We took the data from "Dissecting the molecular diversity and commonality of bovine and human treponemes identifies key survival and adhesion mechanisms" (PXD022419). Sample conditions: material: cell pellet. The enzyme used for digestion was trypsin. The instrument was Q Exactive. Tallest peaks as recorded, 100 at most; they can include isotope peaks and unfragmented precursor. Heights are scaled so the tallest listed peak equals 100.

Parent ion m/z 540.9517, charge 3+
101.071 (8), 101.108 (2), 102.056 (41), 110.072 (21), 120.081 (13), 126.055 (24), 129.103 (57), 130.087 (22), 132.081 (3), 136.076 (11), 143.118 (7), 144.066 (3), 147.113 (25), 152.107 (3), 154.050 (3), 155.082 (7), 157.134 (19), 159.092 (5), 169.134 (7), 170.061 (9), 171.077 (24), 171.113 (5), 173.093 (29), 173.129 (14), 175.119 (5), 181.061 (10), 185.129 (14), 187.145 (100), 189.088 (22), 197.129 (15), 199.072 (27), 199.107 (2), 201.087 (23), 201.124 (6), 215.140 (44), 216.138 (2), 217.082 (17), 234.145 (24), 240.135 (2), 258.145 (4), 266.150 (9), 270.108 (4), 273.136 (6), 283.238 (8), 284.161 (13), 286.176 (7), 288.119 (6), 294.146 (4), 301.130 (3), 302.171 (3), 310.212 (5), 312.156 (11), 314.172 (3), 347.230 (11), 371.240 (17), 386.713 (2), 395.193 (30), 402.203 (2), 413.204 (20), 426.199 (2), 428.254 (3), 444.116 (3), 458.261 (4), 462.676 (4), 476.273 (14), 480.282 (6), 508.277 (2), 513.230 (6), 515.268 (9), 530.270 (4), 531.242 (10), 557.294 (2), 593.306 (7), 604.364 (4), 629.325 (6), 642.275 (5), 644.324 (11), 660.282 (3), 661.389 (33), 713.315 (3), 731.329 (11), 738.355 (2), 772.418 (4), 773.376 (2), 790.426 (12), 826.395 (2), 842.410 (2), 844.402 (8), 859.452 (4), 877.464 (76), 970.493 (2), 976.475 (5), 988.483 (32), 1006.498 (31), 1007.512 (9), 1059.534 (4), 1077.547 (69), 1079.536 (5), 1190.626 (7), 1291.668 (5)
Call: ESLTLAESEGKELSK 0.99
Formula: C68H117N17O28 | Error: +4.9 ppm | Matched intensity: 67% | Bond coverage: 13 of 14 | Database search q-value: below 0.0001 | Source protein: Uncharacterized protein (HMPREF9195_00378, A0AA87NVM0) | Position in protein: 18-32
Fragment ions:
- y1, 147.113
- y2, 234.145
- y3, 347.230
- y4, 476.273
- y5, 604.364
- y6, 661.389
- y7, 790.426
- y8, 877.464
- y9, 1006.498
- y10, 1077.547
- y11, 1190.626
- y12, 1291.668
- b2, 217.082
- y1-H2O, 129.103
- y1-NH3, 130.087
- y2-H2O, 216.138
- y4-H2O, 458.261
- y7-H2O, 772.418
- y7-H2O^2, 386.713
- y8-H2O, 859.452
- y10-H2O, 1059.534
- y10-H2O^2, 530.270
- b2-H2O, 199.072
- b3-H2O, 312.156
- b4-H2O, 413.204
- a1, 102.056
- a2, 189.088
- a3, 302.171
- internal LA-CO, 157.134
- internal AE-CO, 173.093
- internal SL-CO, 173.129
- internal LA, 185.129
- internal LT-CO, 187.145
- internal LT-H2O, 197.129
- internal AE, 201.087
- internal SL, 201.124
- internal LT, 215.140
- internal KE-H2O, 240.135
- internal KE, 258.145
- internal AES-H2O, 270.108
- internal TLA, 286.176
- internal AES, 288.119
- internal LAE, 314.172
- internal GKEL, 428.254
- imm. K, 101.108